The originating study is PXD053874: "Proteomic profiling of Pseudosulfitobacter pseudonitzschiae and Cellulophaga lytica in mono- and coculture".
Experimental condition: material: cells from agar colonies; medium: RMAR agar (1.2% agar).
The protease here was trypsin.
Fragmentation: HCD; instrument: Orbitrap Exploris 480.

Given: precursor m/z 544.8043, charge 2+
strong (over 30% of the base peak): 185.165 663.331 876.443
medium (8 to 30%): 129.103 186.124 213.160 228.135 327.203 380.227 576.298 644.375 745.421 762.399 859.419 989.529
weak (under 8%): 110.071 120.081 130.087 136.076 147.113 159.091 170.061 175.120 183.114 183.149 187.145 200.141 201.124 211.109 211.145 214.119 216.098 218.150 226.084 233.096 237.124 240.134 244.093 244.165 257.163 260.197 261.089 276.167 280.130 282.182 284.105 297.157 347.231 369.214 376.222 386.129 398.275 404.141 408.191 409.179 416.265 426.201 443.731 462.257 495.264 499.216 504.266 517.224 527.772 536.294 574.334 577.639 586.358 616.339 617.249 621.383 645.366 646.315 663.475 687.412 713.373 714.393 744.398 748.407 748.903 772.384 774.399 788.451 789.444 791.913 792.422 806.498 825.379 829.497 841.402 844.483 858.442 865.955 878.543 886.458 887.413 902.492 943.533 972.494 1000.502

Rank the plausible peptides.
{"VLNVSNDSLK": "99%"}

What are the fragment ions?
147.11 -> y1 +K, 260.20 -> y2 +L, 347.23 -> y3 +S, 462.26 -> y4 +D, 576.30 -> y5 +N, 663.33 -> y6 +S, 762.40 -> y7 +V, 876.44 -> y8 +N, 989.53 -> y9 +L, 495.26 -> y9++, 213.16 -> b2 +VL, 327.20 -> b3 +N, 129.10 -> y1-H2O, 130.09 -> y1-NH3, 859.42 -> y8-NH3, 972.49 -> y9-NH3, 185.17 -> a2, 183.11 -> internal-SL-H2O, 186.12 -> internal-NV-CO, 200.14 -> internal-LN-CO, 201.12 -> internal-SL, 214.12 -> internal-NV, 228.14 -> internal-LN, 404.14 -> internal-SNDS

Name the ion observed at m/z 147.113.
The peak at m/z 147.113 is assigned to y1, which represents the last residue (K), charge 1+.

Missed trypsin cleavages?
Zero missed sites.